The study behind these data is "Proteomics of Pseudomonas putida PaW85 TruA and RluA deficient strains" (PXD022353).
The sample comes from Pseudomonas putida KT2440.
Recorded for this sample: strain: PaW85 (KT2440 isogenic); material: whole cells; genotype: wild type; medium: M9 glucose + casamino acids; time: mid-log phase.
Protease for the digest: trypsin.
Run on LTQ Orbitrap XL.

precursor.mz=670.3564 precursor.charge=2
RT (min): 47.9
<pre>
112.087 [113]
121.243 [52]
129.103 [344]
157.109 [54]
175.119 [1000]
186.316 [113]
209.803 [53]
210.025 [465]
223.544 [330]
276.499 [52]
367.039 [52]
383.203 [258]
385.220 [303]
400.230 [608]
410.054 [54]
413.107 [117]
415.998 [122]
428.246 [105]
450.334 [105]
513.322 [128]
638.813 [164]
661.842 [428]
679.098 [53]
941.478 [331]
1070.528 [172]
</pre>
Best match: LRDGQGEALPAGR - fairly confident
Formula: C55H94N20O19
Share of listed intensity explained: 55%
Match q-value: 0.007
Protein match: GGDEF domain protein (PP_0165, Q88RG5)
Position in protein: 451-463
Species: Pseudomonas putida
Precursor neutral mass: 1338.698 Da
Order not shown by the fragments: L1-R2, G4-A8, P10-G12
Matched peaks: Imm-R-NH3 = 112.087 | y1-H2O = 157.109 | y1 = 175.119 | y4-NH3 = 383.203 | b3 = 385.220 | y4 = 400.230 | y5 = 513.322 | precursor-NH3²⁺ = 661.842 | y11 = 1070.528